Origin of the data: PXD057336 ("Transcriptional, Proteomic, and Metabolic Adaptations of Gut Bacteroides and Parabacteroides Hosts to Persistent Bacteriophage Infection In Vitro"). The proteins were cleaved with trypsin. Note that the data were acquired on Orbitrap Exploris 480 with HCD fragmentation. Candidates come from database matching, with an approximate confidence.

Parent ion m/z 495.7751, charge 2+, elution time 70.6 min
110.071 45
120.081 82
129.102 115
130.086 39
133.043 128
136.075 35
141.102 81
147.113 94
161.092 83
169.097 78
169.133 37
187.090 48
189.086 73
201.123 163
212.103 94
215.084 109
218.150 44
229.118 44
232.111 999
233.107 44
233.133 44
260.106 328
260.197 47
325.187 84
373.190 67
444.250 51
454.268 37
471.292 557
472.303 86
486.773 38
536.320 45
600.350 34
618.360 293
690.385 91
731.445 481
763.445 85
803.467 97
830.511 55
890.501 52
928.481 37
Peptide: C[Carbamidomethyl]VIFPNLK
ID confidence: very high, 99%
Modified residues: carbamidomethylation on C1
Formula: C46H75N11O11S
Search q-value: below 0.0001
Neutral mass: 989.536 Da
Ion assignments: 120.08 [imm. F]; 129.10 [y1-H2O]; 130.09 [y1-NH3]; 133.04 [a1]; 147.11 [y1]; 212.10 [int(PN)]; 232.11 [a2]; 260.11 [b2]; 260.20 [y2]; 325.19 [int(PNL)]; 373.19 [b3]; 454.27 [y4-NH3]; 471.29 [y4]; 486.77 [p-H2O^2]; 618.36 [y5]; 731.45 [y6]; 830.51 [y7]